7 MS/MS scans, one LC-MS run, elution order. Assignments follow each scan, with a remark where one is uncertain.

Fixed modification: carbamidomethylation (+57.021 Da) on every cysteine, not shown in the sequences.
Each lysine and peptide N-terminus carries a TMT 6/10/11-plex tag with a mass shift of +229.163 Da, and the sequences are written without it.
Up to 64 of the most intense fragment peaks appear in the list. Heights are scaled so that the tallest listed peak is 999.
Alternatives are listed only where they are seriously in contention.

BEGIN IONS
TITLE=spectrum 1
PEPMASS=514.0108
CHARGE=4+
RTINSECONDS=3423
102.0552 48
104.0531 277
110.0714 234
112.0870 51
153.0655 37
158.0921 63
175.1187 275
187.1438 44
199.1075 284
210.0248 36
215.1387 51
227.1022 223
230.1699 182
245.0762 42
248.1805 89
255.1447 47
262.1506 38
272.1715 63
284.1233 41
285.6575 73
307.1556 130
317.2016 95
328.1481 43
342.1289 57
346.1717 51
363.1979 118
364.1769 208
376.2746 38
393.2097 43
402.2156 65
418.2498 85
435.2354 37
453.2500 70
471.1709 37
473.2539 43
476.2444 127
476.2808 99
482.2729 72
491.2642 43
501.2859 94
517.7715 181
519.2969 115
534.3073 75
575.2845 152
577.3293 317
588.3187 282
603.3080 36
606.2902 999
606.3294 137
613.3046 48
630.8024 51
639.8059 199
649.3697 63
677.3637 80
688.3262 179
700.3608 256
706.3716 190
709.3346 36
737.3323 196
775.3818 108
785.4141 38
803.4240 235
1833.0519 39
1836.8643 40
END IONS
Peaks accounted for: y1 175.1187 | y2 272.1715 | y3 435.2354 | y7^2 453.2500 | y8^2 517.7715 | y9^2 575.2845 | y10^2 639.8059 | y11^2 688.3262 | b1 317.2016 | b2 418.2498 | b3 519.2969 | b4 606.3294 | b5 677.3637 | y1-NH3 158.0921 | y2-NH3 255.1447 | y6-NH3 775.3818 | y10-H2O^2 630.8024 | b3-H2O 501.2859 | b4-H2O 588.3187 | a5 649.3697 | int PED 342.1289 | int PEDE 471.1709 | immonium E 102.0552 | immonium R-NH3 112.0870 | intact tag 230.1699
Peptide call: STTSAPEDEISNRYPR picked at isotope +1
Confidence in the match: 99%
Formula: C83[13C]4H139N24[15N]O32
Share of listed intensity explained: 35%
From protein: PRKC apoptosis WT1 regulator protein (Pawr, Q925B0)
Stretches of unproven order: I10-R13

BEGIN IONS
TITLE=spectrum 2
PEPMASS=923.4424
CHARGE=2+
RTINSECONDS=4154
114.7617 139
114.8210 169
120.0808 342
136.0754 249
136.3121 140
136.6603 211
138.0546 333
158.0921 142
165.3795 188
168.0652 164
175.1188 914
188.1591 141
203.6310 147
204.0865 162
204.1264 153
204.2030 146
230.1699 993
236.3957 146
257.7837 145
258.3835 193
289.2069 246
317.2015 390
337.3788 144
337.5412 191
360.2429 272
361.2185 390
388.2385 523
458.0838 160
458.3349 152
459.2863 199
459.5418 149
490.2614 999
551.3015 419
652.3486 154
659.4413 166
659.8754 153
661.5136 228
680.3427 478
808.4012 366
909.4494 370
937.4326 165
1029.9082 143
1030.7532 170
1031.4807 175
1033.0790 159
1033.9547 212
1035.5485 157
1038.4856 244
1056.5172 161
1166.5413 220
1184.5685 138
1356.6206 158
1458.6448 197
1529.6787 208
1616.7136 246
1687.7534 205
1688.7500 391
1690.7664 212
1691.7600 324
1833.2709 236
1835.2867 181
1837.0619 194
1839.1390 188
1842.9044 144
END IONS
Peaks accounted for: y1 175.1188 | y3 361.2185 | y4 490.2614 | y8 937.4326 | y9 1038.4856 | y10 1166.5413 | y12 1458.6448 | y13 1529.6787 | b1 317.2015 | b2 388.2385 | b3 551.3015 | b4 680.3427 | b5 808.4012 | b6 909.4494 | b7 1056.5172 | b8 1184.5685 | b10 1356.6206 | y1-NH3 158.0921 | a1 289.2069 | a2 360.2429 | a4 652.3486 | immonium F 120.0808 | immonium Y 136.0754 | intact tag 230.1699
Peptide call: SAYEQTFQGDESVR
Confidence in the match: 99%
Formula: C76[13C]4H121N20[15N]O29
Share of listed intensity explained: 54%
From protein: Prolow-density lipoprotein receptor-related protein 1 (Lrp1, Q91ZX7)
Specificity: one end was not made by the enzyme
Stretches of unproven order: G9-D10, S12-V13

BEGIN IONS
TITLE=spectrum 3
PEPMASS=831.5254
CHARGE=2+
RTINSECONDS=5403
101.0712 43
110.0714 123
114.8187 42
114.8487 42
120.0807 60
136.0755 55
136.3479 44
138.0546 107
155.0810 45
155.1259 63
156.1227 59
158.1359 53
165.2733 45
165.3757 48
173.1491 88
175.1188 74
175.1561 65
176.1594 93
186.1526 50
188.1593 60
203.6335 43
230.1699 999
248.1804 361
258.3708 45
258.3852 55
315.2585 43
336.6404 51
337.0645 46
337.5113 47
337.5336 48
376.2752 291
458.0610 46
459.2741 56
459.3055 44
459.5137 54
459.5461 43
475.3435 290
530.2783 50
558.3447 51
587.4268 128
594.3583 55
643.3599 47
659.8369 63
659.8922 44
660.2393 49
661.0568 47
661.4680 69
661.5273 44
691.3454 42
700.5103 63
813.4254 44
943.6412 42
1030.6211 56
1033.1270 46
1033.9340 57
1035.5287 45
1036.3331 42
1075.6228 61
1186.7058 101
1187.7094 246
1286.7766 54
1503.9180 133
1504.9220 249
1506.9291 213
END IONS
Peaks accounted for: y1 376.2752 | y2 475.3435 | b1 587.4268 | b2 700.5103 | b6 1186.7058 | intact tag 230.1699 | b6 isotope 1187.7094
Peptide call: KLLEEDVK picked at isotope +1
Confidence in the match: 50%

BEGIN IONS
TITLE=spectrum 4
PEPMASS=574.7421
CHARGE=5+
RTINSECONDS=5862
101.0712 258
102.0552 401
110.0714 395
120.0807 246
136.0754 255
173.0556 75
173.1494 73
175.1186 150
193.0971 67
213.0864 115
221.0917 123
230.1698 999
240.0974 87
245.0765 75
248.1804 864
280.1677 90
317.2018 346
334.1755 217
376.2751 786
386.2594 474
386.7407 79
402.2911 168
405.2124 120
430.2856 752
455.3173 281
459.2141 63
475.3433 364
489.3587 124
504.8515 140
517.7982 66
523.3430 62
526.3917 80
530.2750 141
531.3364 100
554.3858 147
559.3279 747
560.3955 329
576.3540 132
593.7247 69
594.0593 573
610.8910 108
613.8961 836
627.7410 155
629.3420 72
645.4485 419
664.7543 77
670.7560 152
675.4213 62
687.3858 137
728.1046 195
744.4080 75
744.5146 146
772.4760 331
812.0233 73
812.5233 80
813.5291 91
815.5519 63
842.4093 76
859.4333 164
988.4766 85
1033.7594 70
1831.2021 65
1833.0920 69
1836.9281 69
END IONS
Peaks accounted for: y1 376.2751 | y2 489.3587 | y3 560.3955 | y4 675.4213 | y5 772.4760 | y5^2 386.7407 | y7^2 613.8961 | y10^3 594.0593 | y11^3 627.7410 | y12^3 670.7560 | y14^3 728.1046 | b1 317.2018 | b2 430.2856 | b3 559.3279 | b4 687.3858 | b5 744.4080 | b6 859.4333 | b7 988.4766 | b6-NH3 842.4093 | a2 402.2911 | a3 531.3364 | int GD 173.0556 | int PD 213.0864 | int DE 245.0765 | int PK 455.3173 | int PKV 554.3858 | immonium Q 101.0712 | immonium E 102.0552 | intact tag 230.1698
Peptide call: SLEQGDETPKVPKPDALK picked at isotope +1
Confidence in the match: 99%
Formula: C117[13C]16H222N26[15N]4O38
Share of listed intensity explained: 60%
From protein: Protein PRRC2A (Prrc2a, Q7TSC1)
Stretches of unproven order: P9-V11, P12-K13

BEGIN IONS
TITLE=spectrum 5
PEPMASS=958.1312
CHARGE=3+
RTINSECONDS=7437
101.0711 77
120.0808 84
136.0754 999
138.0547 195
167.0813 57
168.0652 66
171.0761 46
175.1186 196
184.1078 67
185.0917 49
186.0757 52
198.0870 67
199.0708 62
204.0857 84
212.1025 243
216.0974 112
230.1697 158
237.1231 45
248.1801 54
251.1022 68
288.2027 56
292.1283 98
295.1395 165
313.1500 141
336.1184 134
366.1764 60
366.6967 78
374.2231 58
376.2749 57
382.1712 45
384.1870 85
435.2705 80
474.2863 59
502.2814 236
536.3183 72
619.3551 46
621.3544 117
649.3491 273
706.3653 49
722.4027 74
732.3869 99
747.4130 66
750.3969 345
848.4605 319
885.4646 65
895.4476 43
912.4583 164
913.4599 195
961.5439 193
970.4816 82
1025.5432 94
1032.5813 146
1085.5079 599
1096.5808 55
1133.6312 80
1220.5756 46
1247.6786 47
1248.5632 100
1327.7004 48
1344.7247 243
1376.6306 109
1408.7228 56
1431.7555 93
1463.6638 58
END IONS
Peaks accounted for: y1 175.1186 | y2 288.2027 | y3 435.2705 | y4 536.3183 | y7 912.4583 | y8 1025.5432 | y9 1096.5808 | y12 1408.7228 | b2 374.2231 | b3 502.2814 | b4 649.3491 | b5 750.3969 | b6 913.4599 | b7 970.4816 | b8 1085.5079 | b9 1248.5632 | b10 1376.6306 | b11 1463.6638 | y5-CH4SO 619.3551 | y6-CH4SO 747.4130 | y7-CH4SO 848.4605 | y8-CH4SO 961.5439 | y9-CH4SO 1032.5813 | y10-CH4SO 1133.6312 | y11-CH4SO 1247.6786 | y12-CH4SO 1344.7247 | y13-CH4SO 1431.7555 | b5-H2O 732.3869 | b6-H2O 895.4476 | a3 474.2863 | a4 621.3544 | a5 722.4027 | a6 885.4646 | a9 1220.5756 | int SP-H2O 167.0813 | int PN-CO 184.1078 | int SP 185.0917 | int SQ-H2O 198.0870 | int PN 212.1025 | int SQ 216.0974 | int YQ 292.1283 | int QSP-H2O 295.1395 | int QSP 313.1500 | int YGD 336.1184 | int PNTA 384.1870 | immonium Q 101.0711 | immonium F 120.0808 | immonium Y 136.0754 | intact tag 230.1697
Peptide call: GSQFTYGDYQSPNTAITQM[Oxidation]TFLR picked at isotope +1
Confidence in the match: 99%
Formula: C124[13C]4H192N31[15N]O41S
Share of listed intensity explained: 88%
From protein: Collagen alpha-2(V) chain (Col5a2, Q3U962)
Stretches of unproven order: G1-S2, P12-T14, T17-M19

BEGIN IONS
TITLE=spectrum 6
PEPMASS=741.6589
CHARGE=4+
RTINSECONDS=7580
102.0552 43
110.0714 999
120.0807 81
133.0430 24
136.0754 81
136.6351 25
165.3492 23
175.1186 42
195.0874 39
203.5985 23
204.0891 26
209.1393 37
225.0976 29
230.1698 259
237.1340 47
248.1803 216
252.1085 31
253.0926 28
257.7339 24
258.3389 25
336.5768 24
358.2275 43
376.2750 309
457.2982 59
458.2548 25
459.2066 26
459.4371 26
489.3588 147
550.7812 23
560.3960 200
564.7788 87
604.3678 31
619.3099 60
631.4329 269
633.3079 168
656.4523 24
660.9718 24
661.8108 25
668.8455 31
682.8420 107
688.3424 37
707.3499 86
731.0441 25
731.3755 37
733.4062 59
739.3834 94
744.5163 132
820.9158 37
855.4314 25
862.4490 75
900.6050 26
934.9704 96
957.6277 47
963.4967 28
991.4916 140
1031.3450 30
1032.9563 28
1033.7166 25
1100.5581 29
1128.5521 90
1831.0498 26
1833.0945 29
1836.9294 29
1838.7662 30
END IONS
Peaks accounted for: y1 376.2750 | y2 489.3588 | y3 560.3960 | y4 631.4329 | y5 744.5163 | y7 900.6050 | y8 957.6277 | b1 358.2275 | b2 457.2982 | b3 604.3678 | b4 733.4062 | b5 862.4490 | b6 991.4916 | b7 1128.5521 | b7^2 564.7788 | b8^2 633.3079 | b9^2 682.8420 | b10^2 739.3834 | b11^2 820.9158 | b13^2 934.9704 | b15^3 688.3424 | b16^3 707.3499 | a6 963.4967 | a7 1100.5581 | int HG 195.0874 | int HV-CO 209.1393 | int DH-CO 225.0976 | int HV 237.1340 | int HGG 252.1085 | int DH 253.0926 | immonium E 102.0552 | immonium H 110.0714 | immonium F 120.0807 | immonium Y 136.0754 | intact tag 230.1698
Peptide call: QVFEEEHHVLYLDHGGVIAAIK picked at isotope +1
Confidence in the match: 99%
Formula: C131[13C]8H214N32[15N]2O37
Share of listed intensity explained: 80%
From protein: VPS10 domain-containing receptor SorCS2 (Sorcs2, Q9EPR5)
Stretches of unproven order: L12-D13

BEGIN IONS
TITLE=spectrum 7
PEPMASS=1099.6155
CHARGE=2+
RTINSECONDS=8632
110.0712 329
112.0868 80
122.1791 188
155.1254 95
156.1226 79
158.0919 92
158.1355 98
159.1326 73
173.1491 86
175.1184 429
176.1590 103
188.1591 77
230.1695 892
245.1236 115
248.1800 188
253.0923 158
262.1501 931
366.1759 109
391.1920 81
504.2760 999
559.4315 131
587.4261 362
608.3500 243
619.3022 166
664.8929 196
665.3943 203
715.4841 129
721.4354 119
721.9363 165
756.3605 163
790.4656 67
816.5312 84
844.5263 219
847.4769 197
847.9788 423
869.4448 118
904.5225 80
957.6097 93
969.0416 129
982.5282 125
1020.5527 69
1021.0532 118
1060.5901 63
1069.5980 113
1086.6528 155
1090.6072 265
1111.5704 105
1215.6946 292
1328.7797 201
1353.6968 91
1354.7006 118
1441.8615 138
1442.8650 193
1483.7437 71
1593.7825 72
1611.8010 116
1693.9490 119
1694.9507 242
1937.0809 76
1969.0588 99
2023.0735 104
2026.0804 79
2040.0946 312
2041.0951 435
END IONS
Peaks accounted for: y1 175.1184 | y2 262.1501 | y3 391.1920 | y4 504.2760 | y5 619.3022 | y6 756.3605 | y7 869.4448 | y8 982.5282 | y9 1111.5704 | y11 1353.6968 | b1 587.4261 | b2 715.4841 | b3 844.5263 | b4 957.6097 | b5 1086.6528 | b6 1215.6946 | b7 1328.7797 | b7^2 664.8929 | b8 1441.8615 | b8^2 721.4354 | b10 1693.9490 | b10^2 847.4769 | y1-NH3 158.0919 | y2-NH3 245.1236 | y13-NH3 1593.7825 | a1 559.4315 | a3 816.5312 | prec-NH3^2 1090.6072 | int HD 253.0923 | int LHD 366.1759 | immonium H 110.0712 | immonium R-NH3 112.0868 | intact tag 230.1695 | b7^2 isotope 665.3943 | b8^2 isotope 721.9363 | b10^2 isotope 847.9788 | y11 isotope 1354.7006 | b8 isotope 1442.8650 | b10 isotope 1694.9507
Peptide call: KQELEEILHDLESR picked at isotope +1
Confidence in the match: 99%
Formula: C90[13C]8H163N23[15N]2O31
Share of listed intensity explained: 74%
From protein: Myosin-10 (Myh10, Q61879)
Stretches of unproven order: none

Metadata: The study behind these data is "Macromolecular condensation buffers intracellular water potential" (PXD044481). Taxon: Mus musculus. Lysis in urea, Lys-C/trypsin digestion, TMT10plex labelling, pooled, basic pH reverse-phase fractionation into 18 fractions, nanoLC-MS/MS on Q Exactive Plus, data-dependent acquisition. Sample conditions: material: primary lung fibroblasts; tmt channels: control, hypoosmotic, hyperosmotic, low temperature, high temperature (duplicates) mixed in one run. The protease used was trypsin. Dissociation method: HCD.